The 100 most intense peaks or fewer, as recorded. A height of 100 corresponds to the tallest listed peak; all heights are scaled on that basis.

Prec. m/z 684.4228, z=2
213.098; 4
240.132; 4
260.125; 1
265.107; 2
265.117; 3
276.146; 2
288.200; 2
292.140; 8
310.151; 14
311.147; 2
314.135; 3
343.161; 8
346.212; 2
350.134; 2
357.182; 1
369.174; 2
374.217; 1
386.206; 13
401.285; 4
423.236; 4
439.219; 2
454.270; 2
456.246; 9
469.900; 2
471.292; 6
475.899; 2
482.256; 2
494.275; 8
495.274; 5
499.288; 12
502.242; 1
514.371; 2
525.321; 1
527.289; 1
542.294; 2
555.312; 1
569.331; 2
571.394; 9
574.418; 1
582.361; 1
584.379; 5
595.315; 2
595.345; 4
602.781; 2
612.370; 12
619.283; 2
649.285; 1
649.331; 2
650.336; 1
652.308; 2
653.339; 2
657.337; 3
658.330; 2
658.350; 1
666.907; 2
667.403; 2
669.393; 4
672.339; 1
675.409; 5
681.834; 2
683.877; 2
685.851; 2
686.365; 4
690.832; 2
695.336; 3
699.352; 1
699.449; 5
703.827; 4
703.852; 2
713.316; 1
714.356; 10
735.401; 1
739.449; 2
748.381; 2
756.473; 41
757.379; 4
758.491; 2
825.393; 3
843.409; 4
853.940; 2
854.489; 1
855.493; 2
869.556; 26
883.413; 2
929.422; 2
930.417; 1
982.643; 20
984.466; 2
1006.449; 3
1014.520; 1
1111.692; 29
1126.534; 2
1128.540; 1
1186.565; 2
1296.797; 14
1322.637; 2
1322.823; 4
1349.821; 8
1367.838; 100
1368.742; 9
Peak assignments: 240.132 [b2-NH3+], 288.200 [y2+], 369.174 [b3-NH3+], 386.206 [b3+], 401.285 [y3+], 471.292 [a4+], 482.256 [b4-NH3+], 499.288 [b4+], 514.371 [y4+], 571.394 [y5+], 584.379 [a5+], 595.345 [b5-NH3+], 612.370 [b5+], 669.393 [b6+], 675.409 [precursor-H2O++], 699.449 [y6+], 739.449 [y7-NH3+], 756.473 [y7+], 869.556 [y8+], 982.643 [y9+], 1111.692 [y10+], 1367.838 [precursor+]
Ranked matches:
#1 (cam)-AKELLGQGLLLR: tentative, 45%
#2 AK(cam)ELLGQGLLLR: tentative, 40%
Positional isomers that this scan does not fully resolve.
Protein's organism: Mus musculus

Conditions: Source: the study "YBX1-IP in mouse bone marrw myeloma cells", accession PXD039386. This one is from Mus musculus. Cell lysis, YBX1 immunoprecipitation, SDS-PAGE, in-gel reduction (DTT), alkylation (iodoacetamide) and trypsin digestion, peptide extraction with acetonitrile/formic acid; LC-MS/MS on Q Exactive HF. Conditions of this sample: material: bone marrow myeloma cells; treatment: immunoprecipitation with anti-YBX1 antibody; extract: YBX1 immunoprecipitate, in-gel trypsin digest. Proteolysis: trypsin. Acquired on Q Exactive HF with CID.